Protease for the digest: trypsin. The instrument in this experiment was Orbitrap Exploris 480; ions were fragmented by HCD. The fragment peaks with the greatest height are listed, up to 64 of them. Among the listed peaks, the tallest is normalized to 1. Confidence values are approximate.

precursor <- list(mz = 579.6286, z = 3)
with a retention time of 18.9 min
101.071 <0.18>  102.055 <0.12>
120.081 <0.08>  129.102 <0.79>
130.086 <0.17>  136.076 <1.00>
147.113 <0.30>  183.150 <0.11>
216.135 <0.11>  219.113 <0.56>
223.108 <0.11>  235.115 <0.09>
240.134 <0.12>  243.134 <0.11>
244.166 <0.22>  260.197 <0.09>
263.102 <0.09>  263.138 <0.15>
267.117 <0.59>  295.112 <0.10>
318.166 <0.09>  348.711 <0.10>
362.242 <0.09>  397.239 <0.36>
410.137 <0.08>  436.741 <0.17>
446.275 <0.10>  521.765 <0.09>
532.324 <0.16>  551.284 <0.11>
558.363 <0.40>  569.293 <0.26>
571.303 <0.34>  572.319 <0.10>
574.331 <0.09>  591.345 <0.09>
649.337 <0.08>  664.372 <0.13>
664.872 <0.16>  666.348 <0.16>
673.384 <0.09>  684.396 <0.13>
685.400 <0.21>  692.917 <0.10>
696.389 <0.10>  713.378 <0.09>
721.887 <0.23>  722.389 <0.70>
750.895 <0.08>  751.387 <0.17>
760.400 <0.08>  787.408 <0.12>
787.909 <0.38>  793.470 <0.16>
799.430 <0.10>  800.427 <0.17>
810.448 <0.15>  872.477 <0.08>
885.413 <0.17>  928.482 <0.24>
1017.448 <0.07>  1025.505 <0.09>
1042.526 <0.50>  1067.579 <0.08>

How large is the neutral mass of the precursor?
From (m/z − 1.00728) × 3 we get 1735.864 Da.

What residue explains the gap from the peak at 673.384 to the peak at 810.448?
Observed difference: 137.064. Matching residue: histidine (H). Residue mass: 137.059.

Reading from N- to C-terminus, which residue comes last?
Lysine, K.

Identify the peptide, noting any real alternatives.
YMDFIEKHDPVSKK (confidence 99%)

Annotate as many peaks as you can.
{"102.055": "Imm-E", "120.081": "Imm-F", "129.102": "y1-H2O", "130.086": "y1-NH3", "136.076": "Imm-Y", "147.113": "y1", "267.117": "a2", "295.112": "b2", "362.242": "y3", "410.137": "b3", "558.363": "y5", "664.372": "y11++", "664.872": "y11++ 13C", "673.384": "y6", "713.378": "y12-NH3++", "721.887": "y12++", "787.408": "y13++", "810.448": "y7", "1067.579": "y9"}

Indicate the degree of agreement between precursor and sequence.
Calc. m/z 579.6274, error +2.1 ppm.

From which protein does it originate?
tRNA-guanine(15) transglycosylase (tgtA, Q6LZL5, Methanococcus maripaludis), residues 353 to 366.